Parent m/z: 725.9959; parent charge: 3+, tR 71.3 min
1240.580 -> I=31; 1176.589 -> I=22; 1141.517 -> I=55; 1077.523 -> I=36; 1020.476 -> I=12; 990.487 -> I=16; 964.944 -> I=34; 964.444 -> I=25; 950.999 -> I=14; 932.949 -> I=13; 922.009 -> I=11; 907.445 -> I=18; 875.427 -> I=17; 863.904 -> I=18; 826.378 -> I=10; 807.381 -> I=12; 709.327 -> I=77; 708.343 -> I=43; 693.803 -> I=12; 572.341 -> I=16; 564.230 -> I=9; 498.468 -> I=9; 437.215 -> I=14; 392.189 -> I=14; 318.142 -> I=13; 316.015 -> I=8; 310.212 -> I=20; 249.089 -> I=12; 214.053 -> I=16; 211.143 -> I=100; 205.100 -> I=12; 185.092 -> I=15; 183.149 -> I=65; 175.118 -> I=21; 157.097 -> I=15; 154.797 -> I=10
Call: TM(ox)AM(ox)LDRFGMDDSTPIQSK
Confidence in the match: long shot
Other candidates: TM(ox)AMLDRFGM(ox)DDSTPIQSK (long shot)
These differ only in where the modification sits.
Explained peaks (top candidate):
- 185.09: b2-CH4SO
- 249.09: b2
- 572.34: y5
- 964.44: y17 2+
- 964.94: y17 2+ M+1
- 990.49: y9

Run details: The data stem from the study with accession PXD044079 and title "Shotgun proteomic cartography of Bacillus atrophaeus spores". Source species: Bacillus atrophaeus ATCC 9372. Sample details: strain: ATCC 9372; material: spores; extract: SDS-PAGE single band, trypsin digest. The enzyme used for digestion was trypsin. The experiment used Q Exactive HF as its mass spectrometer.